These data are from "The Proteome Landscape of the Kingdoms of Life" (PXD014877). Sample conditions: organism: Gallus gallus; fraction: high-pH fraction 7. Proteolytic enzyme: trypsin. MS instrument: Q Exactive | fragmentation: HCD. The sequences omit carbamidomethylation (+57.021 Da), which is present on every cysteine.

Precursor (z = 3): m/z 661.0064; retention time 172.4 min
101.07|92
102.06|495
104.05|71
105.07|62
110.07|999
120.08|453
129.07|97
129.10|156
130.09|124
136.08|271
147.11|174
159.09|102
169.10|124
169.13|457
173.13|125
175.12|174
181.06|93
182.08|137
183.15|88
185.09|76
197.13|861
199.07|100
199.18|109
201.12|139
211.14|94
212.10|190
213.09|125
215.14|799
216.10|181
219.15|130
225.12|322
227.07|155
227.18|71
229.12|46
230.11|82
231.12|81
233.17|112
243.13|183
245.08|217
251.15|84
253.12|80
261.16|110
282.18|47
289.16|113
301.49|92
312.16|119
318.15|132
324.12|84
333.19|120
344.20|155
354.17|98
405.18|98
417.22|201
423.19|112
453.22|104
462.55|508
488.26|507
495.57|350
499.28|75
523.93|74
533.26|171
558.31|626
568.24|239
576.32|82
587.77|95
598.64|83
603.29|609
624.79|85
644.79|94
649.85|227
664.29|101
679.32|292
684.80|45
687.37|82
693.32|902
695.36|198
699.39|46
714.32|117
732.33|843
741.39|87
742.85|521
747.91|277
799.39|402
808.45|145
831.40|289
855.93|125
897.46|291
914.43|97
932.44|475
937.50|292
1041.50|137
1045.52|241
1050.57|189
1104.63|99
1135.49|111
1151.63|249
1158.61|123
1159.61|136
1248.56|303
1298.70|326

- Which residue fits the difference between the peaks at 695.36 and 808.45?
  Subtraction gives 113.09, which matches the residue mass of leucine or isoleucine (L/I) (113.08).

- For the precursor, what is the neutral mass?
  The calculation (m/z − 1.00728) × 3 returns 1979.997 Da.

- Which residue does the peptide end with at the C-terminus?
  K = lysine.

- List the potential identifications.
  ELEDPVFTLELHPQWK [very strong, 99%]

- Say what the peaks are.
  * 101.07 = immonium Q
* 102.06 = a(1)
* 110.07 = immonium H
* 120.08 = immonium F
* 129.10 = y(1)-H2O
* 130.09 = y(1)-NH3
* 147.11 = y(1)
* 159.09 = immonium W
* 215.14 = a(2)
* 225.12 = b(2)-H2O
* 243.13 = b(2)
* 312.16 = int(DPV)
* 333.19 = y(2)
* 344.20 = int(PVF)
* 354.17 = b(3)-H2O
* 558.31 = y(4)
* 576.32 = y(9)^2+
* 649.85 = y(10)^2+
* 687.37 = int(PVFTLE)
* 695.36 = y(5)
* 699.39 = y(11)^2+
* 747.91 = y(12)^2+
* 808.45 = y(6)
* 937.50 = y(7)
* 1050.57 = y(8)
* 1151.63 = y(9)
* 1298.70 = y(10)